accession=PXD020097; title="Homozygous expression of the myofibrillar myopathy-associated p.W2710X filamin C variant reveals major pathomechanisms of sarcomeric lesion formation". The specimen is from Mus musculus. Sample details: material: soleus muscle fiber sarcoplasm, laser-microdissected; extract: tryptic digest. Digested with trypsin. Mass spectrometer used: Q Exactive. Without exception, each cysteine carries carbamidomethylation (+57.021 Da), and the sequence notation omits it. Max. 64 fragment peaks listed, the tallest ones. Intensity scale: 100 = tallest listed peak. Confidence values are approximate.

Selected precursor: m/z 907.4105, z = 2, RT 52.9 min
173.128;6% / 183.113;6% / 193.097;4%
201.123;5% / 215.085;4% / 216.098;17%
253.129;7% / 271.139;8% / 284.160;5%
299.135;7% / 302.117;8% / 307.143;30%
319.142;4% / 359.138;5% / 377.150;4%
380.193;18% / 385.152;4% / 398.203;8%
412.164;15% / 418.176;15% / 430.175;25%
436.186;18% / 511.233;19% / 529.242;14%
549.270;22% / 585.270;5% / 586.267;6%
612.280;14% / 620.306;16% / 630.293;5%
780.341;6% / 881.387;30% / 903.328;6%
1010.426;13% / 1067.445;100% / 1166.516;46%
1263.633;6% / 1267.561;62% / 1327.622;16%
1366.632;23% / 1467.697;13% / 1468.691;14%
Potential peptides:
1. AGSMTVTVGETCALECK: near certain
Modifications: only the fixed ones
Elemental formula: C72H124N20O28S3
Monoisotopic mass: 1812.8056 Da
Error: +0.5 ppm
Intensity explained: 70%
Bonds covered: 12 of 16
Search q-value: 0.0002
Peak labels: 1067.445: y_9; 1267.561: y_11; 1166.516: y_10; 881.387: y_7; 307.143: y_2; 430.175: b_5-H2O; 1366.632: y_12; 549.270: y_4; 436.186: y_3; 216.098: b_3; 620.306: y_5; 418.176: y_3-H2O; 529.242: b_6-H2O; 1010.426: y_8; 183.113: TV-H2O internal; 780.341: y_6; 173.128: TV-CO internal; 201.123: TV internal; 630.293: b_7-H2O; 377.150: GSMT internal